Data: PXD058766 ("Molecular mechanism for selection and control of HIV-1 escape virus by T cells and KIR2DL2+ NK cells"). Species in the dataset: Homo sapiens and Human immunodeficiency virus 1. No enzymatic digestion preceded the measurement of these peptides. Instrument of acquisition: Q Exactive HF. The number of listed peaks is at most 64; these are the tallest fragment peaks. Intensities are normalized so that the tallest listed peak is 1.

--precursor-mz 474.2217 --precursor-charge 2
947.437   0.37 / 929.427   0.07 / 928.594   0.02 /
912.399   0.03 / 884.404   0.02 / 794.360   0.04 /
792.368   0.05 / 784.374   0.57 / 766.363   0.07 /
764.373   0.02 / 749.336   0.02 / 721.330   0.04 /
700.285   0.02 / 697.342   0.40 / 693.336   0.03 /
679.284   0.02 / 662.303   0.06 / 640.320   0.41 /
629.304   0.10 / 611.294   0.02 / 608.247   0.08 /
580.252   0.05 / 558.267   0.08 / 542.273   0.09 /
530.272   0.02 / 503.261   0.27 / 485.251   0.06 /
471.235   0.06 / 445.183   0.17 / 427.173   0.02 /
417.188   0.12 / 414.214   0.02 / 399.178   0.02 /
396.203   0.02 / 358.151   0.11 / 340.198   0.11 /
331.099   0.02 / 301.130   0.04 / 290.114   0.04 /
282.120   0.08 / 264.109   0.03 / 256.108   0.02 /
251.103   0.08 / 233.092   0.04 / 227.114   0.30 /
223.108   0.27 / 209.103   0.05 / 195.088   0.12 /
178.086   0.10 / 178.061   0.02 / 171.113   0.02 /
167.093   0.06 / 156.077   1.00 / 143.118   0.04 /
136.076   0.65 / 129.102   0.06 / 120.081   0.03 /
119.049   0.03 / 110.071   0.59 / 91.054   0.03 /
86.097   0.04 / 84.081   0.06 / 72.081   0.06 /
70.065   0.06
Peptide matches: {"YSGHYIAH": "99%"}
PTMs: none | Formula: C44H58N12O12 | Error: -0.9 ppm | Share of listed intensity explained: 84% | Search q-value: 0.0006 | Protein match: Ubiquitin carboxyl-terminal hydrolase 48 (USP48, Q86UV5) | Position in protein: 350-357 | Neutral mass: 946.429 Da | Residues the ladder does not order: none
Identified fragments:
Imm-L/I: 86.097
Imm-H: 110.071
Imm-Y: 136.076
y1: 156.077
int GH-CO: 167.093
int GH: 195.088
y2-H2O: 209.103
a2: 223.108
y2: 227.114
b2-H2O: 233.092
b2: 251.103
int SGH-H2O: 264.109
int SGH: 282.120
b3-H2O: 290.114
int HY: 301.130
y3: 340.198
int GHY: 358.151
int HYI: 414.214
a4: 417.188
b4-H2O: 427.173
b4: 445.183
int GHYI: 471.235
y4-H2O: 485.251
y4: 503.261
a5: 580.252
b5: 608.247
y5: 640.320
a6: 693.336
y6: 697.342
b6: 721.330
a7: 764.373
y7-H2O: 766.363
y7: 784.374
b7: 792.368
p: 947.437